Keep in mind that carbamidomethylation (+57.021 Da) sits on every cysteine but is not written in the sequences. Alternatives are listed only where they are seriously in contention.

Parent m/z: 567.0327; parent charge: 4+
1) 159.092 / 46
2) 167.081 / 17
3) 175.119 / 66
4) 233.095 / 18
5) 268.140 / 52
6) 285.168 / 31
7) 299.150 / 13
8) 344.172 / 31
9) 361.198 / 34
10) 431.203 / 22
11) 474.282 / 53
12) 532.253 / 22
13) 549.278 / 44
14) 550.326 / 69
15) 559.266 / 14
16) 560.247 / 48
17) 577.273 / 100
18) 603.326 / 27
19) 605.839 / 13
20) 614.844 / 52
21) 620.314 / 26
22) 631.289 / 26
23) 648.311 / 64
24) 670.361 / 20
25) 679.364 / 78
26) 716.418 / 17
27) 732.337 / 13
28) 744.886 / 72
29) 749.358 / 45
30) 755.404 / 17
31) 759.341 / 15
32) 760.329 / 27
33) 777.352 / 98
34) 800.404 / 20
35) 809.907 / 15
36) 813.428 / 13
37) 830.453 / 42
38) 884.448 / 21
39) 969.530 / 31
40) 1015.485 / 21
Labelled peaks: 175.12 y_1, 361.20 y_2, 474.28 y_3, 603.33 y_4, 830.45 y_6, 550.33 y_8²⁺, 614.84 y_9²⁺, 679.36 y_10²⁺, 744.89 y_11²⁺, 285.17 b_2, 577.27 b_4, 648.31 b_5, 777.35 b_6, 344.17 y_2-NH3, 813.43 y_6-NH3, 969.53 y_7-NH3, 605.84 y_9-H2O²⁺, 670.36 y_10-H2O²⁺, 800.40 y_12-H2O²⁺, 268.14 b_2-NH3, 431.20 b_3-NH3, 559.27 b_4-H2O, 560.25 b_4-NH3, 631.29 b_5-NH3, 759.34 b_6-H2O, 760.33 b_6-NH3, 549.28 a_4, 620.31 a_5, 749.36 a_6, 159.09 imm. W
Proposed sequence: QRYEAEMEEIRNLEIWR [0.99]
Elemental formula: C98H153N29O31S; Explained intensity: 88%; Backbone bonds with an ion: 12 of 16; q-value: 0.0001; From protein: Ketol-acid reductoisomerase, mitochondrial (MMYC01_202957, A0A175WE38); Location: 376-392; Measured neutral mass: 2264.102 Da; Residues whose order the peaks leave open: Q1-R2, Y3-E4, I10-R11, N12-L13

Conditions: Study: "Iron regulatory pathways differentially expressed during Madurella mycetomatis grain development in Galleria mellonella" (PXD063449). Source species: Madurella mycetomatis. Sample details: strain: MM55; material: mycelia; treatment: iron limitation; time: 7 days; medium: iron-deplete yeast nitrogen base with glucose and glutamine, pH 6.5; extract: SDS lysate, FASP tryptic digest. Enzyme used for proteolysis: trypsin. Fragment spectra were generated by HCD and measured on Q Exactive.